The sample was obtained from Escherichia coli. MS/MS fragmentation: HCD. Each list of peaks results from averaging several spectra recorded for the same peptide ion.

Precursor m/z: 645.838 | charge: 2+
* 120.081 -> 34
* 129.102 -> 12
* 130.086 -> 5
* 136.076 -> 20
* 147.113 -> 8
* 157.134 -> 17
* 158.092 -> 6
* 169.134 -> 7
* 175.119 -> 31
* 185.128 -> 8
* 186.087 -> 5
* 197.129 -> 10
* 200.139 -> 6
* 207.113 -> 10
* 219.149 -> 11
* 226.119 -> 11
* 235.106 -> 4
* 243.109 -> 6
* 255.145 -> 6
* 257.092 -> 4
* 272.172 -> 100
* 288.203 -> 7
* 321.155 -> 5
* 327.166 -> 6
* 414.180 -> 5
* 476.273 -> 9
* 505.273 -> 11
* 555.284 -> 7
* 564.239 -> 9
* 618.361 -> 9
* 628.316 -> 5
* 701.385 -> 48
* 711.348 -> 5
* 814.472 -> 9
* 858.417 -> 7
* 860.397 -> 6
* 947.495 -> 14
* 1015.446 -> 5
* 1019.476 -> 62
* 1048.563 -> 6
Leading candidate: GGQSFIPQTLDK (90%)
Modified residues: none
Molecular formula: C57H91N15O19
Intensity explained: 27%
Backbone bonds with an ion: 5 of 11
Protein's organism: Escherichia coli
Peak annotations:
y6: 701.385
Imm-F: 120.081
y1-H2O: 129.102
y7: 814.472
y4: 476.273
y1: 147.113
internal PQTLD: 555.284
b3: 243.109
y9: 1048.563
internal PQT: 327.166
y1-NH3: 130.086